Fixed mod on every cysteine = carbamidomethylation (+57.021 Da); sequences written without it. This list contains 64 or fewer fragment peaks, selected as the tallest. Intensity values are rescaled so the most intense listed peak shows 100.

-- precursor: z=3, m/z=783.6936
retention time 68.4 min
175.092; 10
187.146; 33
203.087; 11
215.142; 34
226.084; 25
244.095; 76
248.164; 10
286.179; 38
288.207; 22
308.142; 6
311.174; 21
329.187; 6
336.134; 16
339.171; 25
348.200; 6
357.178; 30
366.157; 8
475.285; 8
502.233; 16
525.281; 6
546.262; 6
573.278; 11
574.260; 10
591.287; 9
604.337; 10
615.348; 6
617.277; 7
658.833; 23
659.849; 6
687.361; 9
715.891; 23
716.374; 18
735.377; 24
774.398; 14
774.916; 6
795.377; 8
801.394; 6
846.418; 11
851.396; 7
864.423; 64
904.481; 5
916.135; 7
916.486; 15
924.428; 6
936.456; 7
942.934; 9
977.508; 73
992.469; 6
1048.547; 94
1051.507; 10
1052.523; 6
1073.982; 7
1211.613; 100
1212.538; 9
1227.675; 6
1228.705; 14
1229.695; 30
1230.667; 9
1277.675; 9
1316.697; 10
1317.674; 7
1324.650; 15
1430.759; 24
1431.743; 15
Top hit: MAYVNFVNHCYVDTEVEMK
Certainty: uncertain, 60%
Other contenders: another sequence or form [uncertain, 40%]
Neutral mass: 2348.059 Da
Annotation:
175.092; 10 "a2+"
187.146; 33 "n/a"
203.087; 11 "b2+"
215.142; 34 "n/a"
226.084; 25 "n/a"
244.095; 76 "n/a"
248.164; 10 "n/a"
286.179; 38 "n/a"
288.207; 22 "n/a"
308.142; 6 "n/a"
311.174; 21 "n/a"
329.187; 6 "n/a"
336.134; 16 "n/a"
339.171; 25 "n/a"
348.200; 6 "n/a"
357.178; 30 "n/a"
366.157; 8 "b3+"
475.285; 8 "n/a"
502.233; 16 "n/a"
525.281; 6 "n/a"
546.262; 6 "n/a"
573.278; 11 "n/a"
574.260; 10 "n/a"
591.287; 9 "n/a"
604.337; 10 "n/a"
615.348; 6 "n/a"
617.277; 7 "n/a"
658.833; 23 "n/a"
659.849; 6 "n/a"
687.361; 9 "n/a"
715.891; 23 "n/a"
716.374; 18 "n/a"
735.377; 24 "n/a"
774.398; 14 "n/a"
774.916; 6 "n/a"
795.377; 8 "n/a"
801.394; 6 "n/a"
846.418; 11 "n/a"
851.396; 7 "y7+"
864.423; 64 "n/a"
904.481; 5 "n/a"
916.135; 7 "n/a"
916.486; 15 "n/a"
924.428; 6 "n/a"
936.456; 7 "n/a"
942.934; 9 "y15++"
977.508; 73 "n/a"
992.469; 6 "y16++"
1048.547; 94 "n/a"
1051.507; 10 "n/a"
1052.523; 6 "n/a"
1073.982; 7 "n/a"
1211.613; 100 "n/a"
1212.538; 9 "n/a"
1227.675; 6 "n/a"
1228.705; 14 "n/a"
1229.695; 30 "n/a"
1230.667; 9 "n/a"
1277.675; 9 "n/a"
1316.697; 10 "n/a"
1317.674; 7 "n/a"
1324.650; 15 "n/a"
1430.759; 24 "n/a"
1431.743; 15 "n/a"

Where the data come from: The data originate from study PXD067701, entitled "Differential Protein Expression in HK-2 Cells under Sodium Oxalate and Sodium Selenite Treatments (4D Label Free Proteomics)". The sample analysed here came from Homo sapiens. Conditions of this sample: strain: HK-2; material: cells. For digestion, trypsin was used. Precursors were fragmented using HCD; instrument: Q Exactive.